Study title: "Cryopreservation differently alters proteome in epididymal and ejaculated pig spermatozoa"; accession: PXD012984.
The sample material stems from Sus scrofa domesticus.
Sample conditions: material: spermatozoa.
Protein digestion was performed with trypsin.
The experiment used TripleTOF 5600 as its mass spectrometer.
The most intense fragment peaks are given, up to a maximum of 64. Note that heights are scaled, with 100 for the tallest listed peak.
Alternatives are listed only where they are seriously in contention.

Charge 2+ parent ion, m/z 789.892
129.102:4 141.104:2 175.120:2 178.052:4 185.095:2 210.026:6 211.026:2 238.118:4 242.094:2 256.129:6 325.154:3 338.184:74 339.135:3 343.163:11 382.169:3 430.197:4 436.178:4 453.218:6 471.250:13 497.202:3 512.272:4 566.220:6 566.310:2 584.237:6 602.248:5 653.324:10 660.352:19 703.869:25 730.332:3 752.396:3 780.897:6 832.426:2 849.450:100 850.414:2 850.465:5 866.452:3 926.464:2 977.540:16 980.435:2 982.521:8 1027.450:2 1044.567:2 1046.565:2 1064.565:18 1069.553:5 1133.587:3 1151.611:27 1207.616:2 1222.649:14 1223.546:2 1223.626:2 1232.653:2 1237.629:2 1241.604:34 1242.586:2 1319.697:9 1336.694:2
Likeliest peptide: GDSPASSKPVSIDYR
Confidence in the match: 0.99
Alternative assignments: none close
Mods: none
Chemical formula: C67H107N19O25
Theoretical neutral mass: 1577.7686 Da
Share of listed intensity explained: 80%
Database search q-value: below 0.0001
Peak annotations:
y1 175.12
y2 338.18
y5 653.32
y6 752.40
y7 849.45
y8 977.54
y9 1064.57
y10 1151.61
y11 1222.65
y12 1319.70
y12++ 660.35
y13++ 703.87
b7 602.25
b8 730.33
b10 926.46
b13 1241.60
y3-NH3 436.18
y7-NH3 832.43
y9-H2O 1046.57
y10-H2O 1133.59
b4-H2O 339.14
b6-H2O 497.20
b7-H2O 584.24
prec-H2O++ 780.90
int SPA-H2O 238.12
int SPA 256.13
int SPAS 343.16
int PVSID 512.27